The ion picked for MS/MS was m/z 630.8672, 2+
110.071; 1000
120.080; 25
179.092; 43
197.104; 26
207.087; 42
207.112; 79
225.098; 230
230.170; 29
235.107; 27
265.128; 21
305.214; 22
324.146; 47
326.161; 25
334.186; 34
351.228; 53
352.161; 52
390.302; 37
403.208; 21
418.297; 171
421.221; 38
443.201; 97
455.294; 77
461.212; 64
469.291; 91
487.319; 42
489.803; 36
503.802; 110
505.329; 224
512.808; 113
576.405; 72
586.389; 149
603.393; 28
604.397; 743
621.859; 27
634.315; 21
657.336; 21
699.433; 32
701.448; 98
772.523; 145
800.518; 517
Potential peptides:
1. [TMTpro]-ISVPVHSFA [99%]
Elemental formula: C53[13C]7H94N12[15N]2O15
Mass error: -0.0 ppm
Share of listed intensity explained: 90%
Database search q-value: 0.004
Neutral mass: 1259.720 Da
Termini: one end was not made by the enzyme
Order not fixed by the main ion series: F8-A9
Assignments: y4 (461.212), y6 (657.336), b1 (418.297), b2 (505.329), b3 (604.397), b4 (701.448), b5 (800.518), b6^2 (469.291), b7^2 (512.808), y4-18 (443.201), b2-18 (487.319), b3-18 (586.389), b7-18^2 (503.802), a1 (390.302), a3 (576.405), a5 (772.523), p-18^2 (621.859), int. HS-28 (197.104), int. HS-18 (207.087), int. SF-28 (207.112), int. HS (225.098), int. SF (235.107), int. PVH (334.186), int. PVHS (421.221), imm H (110.071), imm F (120.080), intact tag (305.214)

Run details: The origin of the sample is Homo sapiens. Sample details: run type: fraction series; material: spinal cord tissue; extract: high-pH reversed-phase peptide fraction; fraction: 06. Proteolysis: trypsin. The fragmentation method was HCD, and the measurements were made on Orbitrap Astral.